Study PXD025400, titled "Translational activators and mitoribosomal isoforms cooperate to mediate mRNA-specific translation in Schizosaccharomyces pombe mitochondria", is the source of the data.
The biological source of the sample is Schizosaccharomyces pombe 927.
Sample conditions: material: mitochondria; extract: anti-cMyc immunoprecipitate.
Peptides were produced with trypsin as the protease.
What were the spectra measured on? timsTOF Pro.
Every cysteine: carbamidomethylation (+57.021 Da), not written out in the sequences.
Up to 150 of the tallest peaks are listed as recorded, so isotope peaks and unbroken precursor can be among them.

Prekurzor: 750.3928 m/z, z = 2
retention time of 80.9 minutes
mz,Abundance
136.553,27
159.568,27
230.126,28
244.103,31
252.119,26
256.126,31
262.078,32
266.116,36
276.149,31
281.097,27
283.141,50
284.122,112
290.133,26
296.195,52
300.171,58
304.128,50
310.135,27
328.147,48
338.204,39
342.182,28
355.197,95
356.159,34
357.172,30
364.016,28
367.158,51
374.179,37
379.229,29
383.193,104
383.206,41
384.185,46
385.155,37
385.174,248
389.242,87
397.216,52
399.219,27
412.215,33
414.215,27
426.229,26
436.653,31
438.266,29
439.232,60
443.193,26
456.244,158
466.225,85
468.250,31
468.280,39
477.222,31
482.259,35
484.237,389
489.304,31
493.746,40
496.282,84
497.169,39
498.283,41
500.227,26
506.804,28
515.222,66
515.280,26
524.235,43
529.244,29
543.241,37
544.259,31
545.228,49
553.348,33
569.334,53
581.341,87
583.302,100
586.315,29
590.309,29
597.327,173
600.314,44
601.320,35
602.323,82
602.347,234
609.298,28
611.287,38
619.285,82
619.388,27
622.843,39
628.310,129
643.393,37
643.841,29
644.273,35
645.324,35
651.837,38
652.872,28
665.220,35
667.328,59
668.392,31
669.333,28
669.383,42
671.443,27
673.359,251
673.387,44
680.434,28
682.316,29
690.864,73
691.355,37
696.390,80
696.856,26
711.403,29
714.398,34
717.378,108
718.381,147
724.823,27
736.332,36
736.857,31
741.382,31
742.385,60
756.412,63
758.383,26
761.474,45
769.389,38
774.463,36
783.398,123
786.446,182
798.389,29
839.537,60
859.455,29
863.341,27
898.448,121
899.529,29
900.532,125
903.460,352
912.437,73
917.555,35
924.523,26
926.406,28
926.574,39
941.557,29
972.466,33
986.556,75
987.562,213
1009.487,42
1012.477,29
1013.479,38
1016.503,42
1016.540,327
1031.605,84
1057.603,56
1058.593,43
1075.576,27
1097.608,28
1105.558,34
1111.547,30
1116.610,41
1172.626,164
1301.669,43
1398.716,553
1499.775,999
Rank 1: TPEGVLWDNVLEK, confident, 99%
Calculated mass: 1498.7668 Da
Mass error: +2.9 ppm
Bond coverage: 10 of 12
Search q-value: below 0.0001
Source protein: eIF-2-alpha kinase activator gcn1 (gcn1, Q10105)
Species: Schizosaccharomyces pombe
Neutral mass: 1498.771 Da
Peak labels:
int. PEG	284.122
b3-H2O	310.135
b3	328.147
b4-H2O	367.158
int. PEGV	383.193
b4	385.174
y3	389.242
a5	456.244
b5-H2O	466.225
b5	484.237
int. WDNV	515.222
b6	597.327
y5	602.347
y12-H2O++	690.864
y12-NH3++	691.355
y6	717.378
p-H2O++	741.382
b7	783.398
b8	898.448
y7	903.460
b9	1012.477
y8	1016.540
y9-H2O	1097.608
b10	1111.547
y10	1172.626
y11	1301.669
y12	1398.716
p	1499.775